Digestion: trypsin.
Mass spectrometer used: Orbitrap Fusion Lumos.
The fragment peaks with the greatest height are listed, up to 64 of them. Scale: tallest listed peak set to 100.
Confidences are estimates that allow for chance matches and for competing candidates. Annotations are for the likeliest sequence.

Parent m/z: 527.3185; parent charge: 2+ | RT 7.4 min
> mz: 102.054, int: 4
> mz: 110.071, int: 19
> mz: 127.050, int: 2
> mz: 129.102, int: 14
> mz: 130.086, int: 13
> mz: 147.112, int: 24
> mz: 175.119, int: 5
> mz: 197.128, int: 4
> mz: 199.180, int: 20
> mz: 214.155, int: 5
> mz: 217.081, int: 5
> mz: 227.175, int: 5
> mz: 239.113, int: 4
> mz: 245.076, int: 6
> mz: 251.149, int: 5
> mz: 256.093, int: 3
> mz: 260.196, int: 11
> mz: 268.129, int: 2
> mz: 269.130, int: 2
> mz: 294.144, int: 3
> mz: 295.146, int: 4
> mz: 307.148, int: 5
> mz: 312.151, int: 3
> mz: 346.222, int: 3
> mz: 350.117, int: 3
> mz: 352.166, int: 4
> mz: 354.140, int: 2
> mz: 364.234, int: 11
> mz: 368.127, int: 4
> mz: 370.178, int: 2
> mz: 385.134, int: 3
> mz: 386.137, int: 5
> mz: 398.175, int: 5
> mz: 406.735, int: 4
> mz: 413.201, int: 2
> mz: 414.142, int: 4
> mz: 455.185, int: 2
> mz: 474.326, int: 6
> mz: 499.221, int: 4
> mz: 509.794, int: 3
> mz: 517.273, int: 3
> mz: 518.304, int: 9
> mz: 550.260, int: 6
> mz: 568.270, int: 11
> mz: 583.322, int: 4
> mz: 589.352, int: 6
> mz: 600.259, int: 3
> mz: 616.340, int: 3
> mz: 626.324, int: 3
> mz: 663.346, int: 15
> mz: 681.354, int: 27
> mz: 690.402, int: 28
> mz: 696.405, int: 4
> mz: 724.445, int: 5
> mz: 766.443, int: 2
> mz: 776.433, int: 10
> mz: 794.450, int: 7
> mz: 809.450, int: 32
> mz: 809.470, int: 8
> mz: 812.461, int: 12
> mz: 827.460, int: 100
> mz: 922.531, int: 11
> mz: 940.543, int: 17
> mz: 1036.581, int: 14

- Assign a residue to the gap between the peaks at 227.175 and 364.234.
  The interval measures 137.059 and matches histidine (H), residue mass 137.059.

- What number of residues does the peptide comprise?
  Peptide length = 9 residues.

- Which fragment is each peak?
  110.07 is Imm-H, 129.10 is y1-18, 130.09 is y1-17, 147.11 is y1, 199.18 is a2, 217.08 is internal TD, 227.18 is b2, 239.11 is internal HT, 251.15 is internal LH, 260.20 is y2, 346.22 is b3-18, 354.14 is internal HTD, 364.23 is b3, 455.19 is internal HTDT, 474.33 is y4, 589.35 is y5, 663.35 is b6-18, 681.35 is b6, 690.40 is y6, 776.43 is b7-18, 809.45 is y7-18, 827.46 is y7, 922.53 is y8-18, 940.54 is y8

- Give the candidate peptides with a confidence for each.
  LLHTDTLLK [99%]